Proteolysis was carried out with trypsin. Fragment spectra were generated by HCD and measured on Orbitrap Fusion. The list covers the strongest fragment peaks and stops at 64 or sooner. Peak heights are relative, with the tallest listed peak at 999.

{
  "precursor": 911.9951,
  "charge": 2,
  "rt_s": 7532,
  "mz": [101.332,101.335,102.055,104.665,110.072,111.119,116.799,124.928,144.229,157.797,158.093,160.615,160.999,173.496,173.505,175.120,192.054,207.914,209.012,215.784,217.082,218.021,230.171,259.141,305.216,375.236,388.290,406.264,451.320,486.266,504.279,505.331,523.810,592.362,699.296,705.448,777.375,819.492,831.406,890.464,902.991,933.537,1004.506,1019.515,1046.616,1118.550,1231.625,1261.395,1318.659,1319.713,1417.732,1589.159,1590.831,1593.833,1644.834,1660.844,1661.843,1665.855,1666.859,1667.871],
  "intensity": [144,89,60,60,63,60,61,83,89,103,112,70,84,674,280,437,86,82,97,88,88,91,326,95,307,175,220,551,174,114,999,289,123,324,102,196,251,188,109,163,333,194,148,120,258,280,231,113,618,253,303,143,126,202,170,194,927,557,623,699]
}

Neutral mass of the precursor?
Take the m/z, subtract 1.00728, multiply what remains by 2, and you get 1821.976 Da.

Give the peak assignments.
{"175.120": "y1 +R", "375.236": "y3 +VT", "504.279": "y4 +E", "777.375": "y7 +SAD", "890.464": "y8 +L", "1004.506": "y9 +N", "1118.550": "y10 +N", "1231.625": "y11 +L", "1318.659": "y12 +S", "1417.732": "y13 +V", "406.264": "b1 +(tmtpro)-T", "505.331": "b2 +V", "592.362": "b3 +S", "705.448": "b4 +L", "819.492": "b5 +N", "933.537": "b6 +N", "1046.616": "b7 +L", "1319.713": "b10 +SAD", "158.093": "y1-NH3", "259.141": "y2-NH3", "486.266": "y4-H2O", "902.991": "p-H2O²⁺", "102.055": "E immonium", "305.216": "intact tag"}

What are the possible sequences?
(tmtpro)-TVSLNNLSADEVTR, 0.99

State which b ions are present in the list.
b1, b2, b3, b4, b5, b6, b7 and b10.

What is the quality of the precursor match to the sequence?
Theoretical m/z 911.9951; mass error 0.0 ppm.

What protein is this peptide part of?
NADH dehydrogenase [ubiquinone] 1 alpha subcomplex subunit 2 (Ndufa2, Q9CQ75), residues 76 to 89.

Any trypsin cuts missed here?
Missed cleavages: none.